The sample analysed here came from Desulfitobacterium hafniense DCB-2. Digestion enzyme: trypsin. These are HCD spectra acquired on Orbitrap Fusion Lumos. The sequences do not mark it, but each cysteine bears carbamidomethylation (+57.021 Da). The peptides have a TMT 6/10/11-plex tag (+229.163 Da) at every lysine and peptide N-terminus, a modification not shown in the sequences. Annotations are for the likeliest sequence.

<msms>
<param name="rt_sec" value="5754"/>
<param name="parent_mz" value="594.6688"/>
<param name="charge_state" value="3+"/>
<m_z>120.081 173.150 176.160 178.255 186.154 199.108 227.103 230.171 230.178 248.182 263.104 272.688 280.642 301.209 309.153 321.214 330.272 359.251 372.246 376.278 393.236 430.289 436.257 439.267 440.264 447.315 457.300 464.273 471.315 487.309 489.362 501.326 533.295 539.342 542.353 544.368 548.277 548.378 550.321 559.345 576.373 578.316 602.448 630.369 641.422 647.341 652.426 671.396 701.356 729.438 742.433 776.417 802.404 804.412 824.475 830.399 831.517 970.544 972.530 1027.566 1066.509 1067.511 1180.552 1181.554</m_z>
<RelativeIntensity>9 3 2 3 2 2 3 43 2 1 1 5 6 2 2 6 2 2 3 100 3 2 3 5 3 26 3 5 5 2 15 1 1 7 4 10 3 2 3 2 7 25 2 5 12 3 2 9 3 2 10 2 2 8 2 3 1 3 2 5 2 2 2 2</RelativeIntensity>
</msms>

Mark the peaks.
y1 +K 376.278
y2 +I 489.362
y3 +L 602.448
y5 +N[Deamidated]N 831.517
b1 +Y 393.236
b2 +A 464.273
b3 +N 578.316
b5 +PE 804.412
b7 +FN[Deamidated] 1066.509
b8 +N 1180.552
y1-NH3 359.251
a3 550.321
a5 776.417
int(PE-CO) 199.108
int(PE) 227.103
int(FN[Deamidated]) 263.104
Imm-F 120.081
cleaved tag 230.171
b7 13C 1067.511
b8 13C 1181.554

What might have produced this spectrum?
* YANPEFN[Deamidated]NLIK [very likely]
* YANPEFNN[Deamidated]LIK [long shot]

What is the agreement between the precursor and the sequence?
Against the calculated m/z of 594.6661, the error is +4.5 ppm.

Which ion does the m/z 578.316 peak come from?
Assignment for m/z 578.316: b3, i.e. the first 3 residues (YAN), charge 1+.

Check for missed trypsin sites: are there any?
Missed sites: 0.